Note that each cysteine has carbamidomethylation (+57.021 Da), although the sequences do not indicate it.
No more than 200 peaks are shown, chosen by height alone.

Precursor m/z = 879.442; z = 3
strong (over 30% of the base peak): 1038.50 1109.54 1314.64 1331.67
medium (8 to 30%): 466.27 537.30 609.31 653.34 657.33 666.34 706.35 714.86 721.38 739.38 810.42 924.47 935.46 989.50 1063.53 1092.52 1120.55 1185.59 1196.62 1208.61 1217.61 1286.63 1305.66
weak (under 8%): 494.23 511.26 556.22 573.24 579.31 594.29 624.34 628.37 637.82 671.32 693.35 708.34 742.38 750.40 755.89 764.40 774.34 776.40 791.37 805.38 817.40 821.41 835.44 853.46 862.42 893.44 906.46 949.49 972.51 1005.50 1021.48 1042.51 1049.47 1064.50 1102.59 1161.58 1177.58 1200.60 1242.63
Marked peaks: y4 at 466.27, y5 +A at 537.30, y6 +W[Oxidation] at 739.38, y7 +A at 810.42, y8 +N at 924.47, y9 +N at 1038.50, y10 +A at 1109.54, y11 +V at 1208.61, y12 +P at 1305.66, y12 2+ at 653.34, y19 2+ at 1063.53, y20 2+ +N at 1120.55, b5 at 511.26, b6 +L at 624.34, b9 +LDH at 989.50, b10 +L at 1102.59, b11 +D at 1217.61, b11 2+ at 609.31, b12 +N at 1331.67, b12 2+ at 666.34, b13 2+ +P at 714.86, b14 2+ +V at 764.40, b18 2+ at 949.49, y6-H2O at 721.38, y8-H2O at 906.46, y9-NH3 at 1021.48, y10-NH3 at 1092.52, b5-NH3 at 494.23, b8-NH3 at 835.44, b11-NH3 at 1200.60, b12-NH3 at 1314.64, b12-H2O 2+ at 657.33, b13-NH3 2+ at 706.35, b14-NH3 2+ at 755.89
Likeliest peptide: GPLENLLDHLDNPVANNAW[Oxidation]AFATK - 0.75

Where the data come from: This sample is of Arabidopsis thaliana origin. Experimental condition: strain: Col-0; time: 2.5 weeks growth; medium: soil, 16 hour photoperiod. Protease: trypsin. Acquired on Q Exactive.